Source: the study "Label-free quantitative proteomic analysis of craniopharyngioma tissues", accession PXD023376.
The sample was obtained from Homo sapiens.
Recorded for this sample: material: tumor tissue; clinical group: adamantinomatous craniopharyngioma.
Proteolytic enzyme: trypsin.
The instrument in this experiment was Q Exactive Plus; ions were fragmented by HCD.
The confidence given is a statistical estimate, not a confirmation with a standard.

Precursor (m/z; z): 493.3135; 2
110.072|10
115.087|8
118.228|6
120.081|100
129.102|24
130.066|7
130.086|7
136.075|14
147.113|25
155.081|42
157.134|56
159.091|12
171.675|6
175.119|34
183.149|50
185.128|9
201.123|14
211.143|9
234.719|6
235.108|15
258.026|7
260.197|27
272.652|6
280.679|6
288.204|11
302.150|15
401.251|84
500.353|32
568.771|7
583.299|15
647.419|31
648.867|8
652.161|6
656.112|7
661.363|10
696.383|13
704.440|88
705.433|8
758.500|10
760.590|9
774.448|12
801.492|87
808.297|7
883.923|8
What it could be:
- ALPGFVLLR	almost certain, 99%
Modifications: none | Elemental formula: C48H80N12O10 | Calculated mass: 984.6120 Da | Error: +0.4 ppm | Share of listed intensity explained: 67% | Cleavages seen: 6 of 8 | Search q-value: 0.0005 | Protein's organism: Homo sapiens | Observed mass: 984.612 Da | Residues whose order the peaks leave open: A1-L2, V6-L7
Peaks accounted for:
m/z 175.119: y1
m/z 288.204: y2
m/z 500.353: y4
m/z 647.419: y5
m/z 704.440: y6
m/z 801.492: y7
m/z 401.251: y7(2+)
m/z 185.128: b2
m/z 157.134: a2
m/z 155.081: PG internal
m/z 183.149: LP-CO internal
m/z 211.143: LP internal
m/z 302.150: PGF internal
m/z 120.081: imm. F